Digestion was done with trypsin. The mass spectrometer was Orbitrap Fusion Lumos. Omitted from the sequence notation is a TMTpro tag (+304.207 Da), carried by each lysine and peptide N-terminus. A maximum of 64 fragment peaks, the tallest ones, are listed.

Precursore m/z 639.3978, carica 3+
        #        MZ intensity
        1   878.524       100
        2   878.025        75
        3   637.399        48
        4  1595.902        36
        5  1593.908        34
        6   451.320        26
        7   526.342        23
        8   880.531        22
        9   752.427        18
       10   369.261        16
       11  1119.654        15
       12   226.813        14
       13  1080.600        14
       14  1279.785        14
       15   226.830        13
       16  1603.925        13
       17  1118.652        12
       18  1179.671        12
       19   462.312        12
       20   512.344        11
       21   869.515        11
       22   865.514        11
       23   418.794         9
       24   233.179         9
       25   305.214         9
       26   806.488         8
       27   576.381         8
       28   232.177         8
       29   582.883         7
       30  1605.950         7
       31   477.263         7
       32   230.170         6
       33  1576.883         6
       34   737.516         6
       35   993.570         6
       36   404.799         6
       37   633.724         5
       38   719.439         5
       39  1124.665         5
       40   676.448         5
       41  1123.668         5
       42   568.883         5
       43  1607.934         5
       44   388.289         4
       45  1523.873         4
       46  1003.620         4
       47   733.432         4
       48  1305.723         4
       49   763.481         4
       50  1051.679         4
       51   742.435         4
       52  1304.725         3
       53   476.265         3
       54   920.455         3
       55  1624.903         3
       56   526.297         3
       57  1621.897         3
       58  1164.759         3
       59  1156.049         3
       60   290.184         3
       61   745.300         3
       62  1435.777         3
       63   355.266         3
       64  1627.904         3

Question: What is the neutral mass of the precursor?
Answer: That works out to 1915.172 Da: (m/z − 1.00728) × 3.

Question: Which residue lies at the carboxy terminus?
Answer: That is lysine (K).

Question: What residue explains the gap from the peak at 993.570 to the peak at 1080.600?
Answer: The gap amounts to 87.030; the matching residue is serine (S) at residue mass 87.032.

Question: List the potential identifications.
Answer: KVSQLDWK 99%

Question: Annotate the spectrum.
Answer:
* 305.214 = intact tag
* 369.261 = b1²⁺
* 418.794 = b2²⁺
* 451.320 = y1
* 462.312 = b3²⁺
* 526.342 = b4²⁺
* 582.883 = b5²⁺
* 633.724 = precursor-NH3³⁺
* 637.399 = y2
* 733.432 = b7²⁺
* 737.516 = b1
* 752.427 = y3
* 865.514 = y4
* 993.570 = y5
* 1051.679 = b4
* 1080.600 = y6
* 1164.759 = b5
* 1179.671 = y7
* 1279.785 = b6

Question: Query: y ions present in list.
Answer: y1, y2, y3, y4, y5, y6 and y7.